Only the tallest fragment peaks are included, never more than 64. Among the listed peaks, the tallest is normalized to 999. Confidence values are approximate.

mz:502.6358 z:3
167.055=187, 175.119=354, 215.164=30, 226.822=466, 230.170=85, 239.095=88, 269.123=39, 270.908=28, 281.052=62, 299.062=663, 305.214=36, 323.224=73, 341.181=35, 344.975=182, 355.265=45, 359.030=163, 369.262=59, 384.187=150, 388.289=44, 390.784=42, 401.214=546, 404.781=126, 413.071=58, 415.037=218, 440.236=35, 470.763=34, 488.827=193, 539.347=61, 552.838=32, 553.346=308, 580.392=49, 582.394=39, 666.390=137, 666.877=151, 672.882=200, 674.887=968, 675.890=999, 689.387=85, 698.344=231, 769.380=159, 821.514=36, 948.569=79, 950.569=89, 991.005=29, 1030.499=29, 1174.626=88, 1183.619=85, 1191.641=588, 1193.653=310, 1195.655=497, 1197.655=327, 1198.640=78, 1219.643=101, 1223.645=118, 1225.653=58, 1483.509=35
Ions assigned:
- y1, 175.119
- y3, 401.214
- y6, 698.344
- y7, 769.380
- b1²⁺, 369.262
- b2²⁺, 404.781
- b4²⁺, 488.827
- b5²⁺, 553.346
- b7²⁺, 666.390
- y3-NH3, 384.187
- intact tag, 305.214
Putative IDs:
  [+304.2071]-K[+304.2071]APAEPQ[+0.9840]R (confidence 98%)
PTMs: a TMTpro tag on the N-terminus, a TMTpro tag on K1 and deamidation on Q7
Calculated mass: 1504.8859 Da

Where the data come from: Enzymatic digestion was performed using trypsin. Mass spectrometer: Orbitrap Fusion Lumos.